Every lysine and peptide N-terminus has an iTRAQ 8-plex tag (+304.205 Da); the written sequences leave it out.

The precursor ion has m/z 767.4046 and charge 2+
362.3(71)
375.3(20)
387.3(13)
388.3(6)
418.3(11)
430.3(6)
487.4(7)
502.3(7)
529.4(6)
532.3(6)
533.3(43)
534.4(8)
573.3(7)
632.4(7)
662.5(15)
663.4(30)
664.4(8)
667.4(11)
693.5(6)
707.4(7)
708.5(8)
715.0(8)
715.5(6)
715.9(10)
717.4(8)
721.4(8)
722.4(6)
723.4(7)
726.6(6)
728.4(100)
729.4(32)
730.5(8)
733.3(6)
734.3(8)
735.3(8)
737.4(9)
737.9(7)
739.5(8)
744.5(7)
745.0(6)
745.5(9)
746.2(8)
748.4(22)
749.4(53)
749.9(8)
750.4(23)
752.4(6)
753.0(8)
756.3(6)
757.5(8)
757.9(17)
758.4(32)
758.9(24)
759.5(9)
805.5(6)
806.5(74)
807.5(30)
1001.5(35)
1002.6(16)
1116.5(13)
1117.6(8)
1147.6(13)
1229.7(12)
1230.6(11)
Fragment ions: y3 (387.3); y4 (502.3); y6 (728.4); y9 (1001.5); y10 (1116.5); b1 (418.3); b2 (533.3); b5 (806.5); b8 (1147.6); b3-NH3 (573.3); b9-NH3 (1229.7); a4 (663.4); p-H2O++ (758.4); b2 M+1 (534.4); y6 M+1 (729.4); b5 M+1 (807.5); y9 M+1 (1002.6); y10 M+1 (1117.6); b9-NH3 M+1 (1230.6)
Possible peptides:
#1 LN(deam)GTDPEDVIR (0.95)
Chemical formula: C58[13C]7H108N17[15N]O24
Theoretical neutral mass: 1532.7989 Da
Precursor mass error: -2.8 ppm
Matched intensity: 49%
Bonds covered: 5 of 10

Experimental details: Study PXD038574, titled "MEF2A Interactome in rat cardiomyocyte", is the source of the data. The sample originates from Rattus norvegicus. Sample conditions: strain: Sprague Dawley; material: primary neonatal cardiomyocytes; treatment: anti-Flag immunoprecipitation; medium: DMEM/F12 with 10% fetal bovine serum; mixed conditions: 3 Flag-MEF2A transfected and 3 non-transfected control IPs. The peptides come from proteins digested with trypsin. The spectra come from Orbitrap Fusion, and fragmentation was by CID. Fragment masses are of low resolution, good to about 0.5 m/z.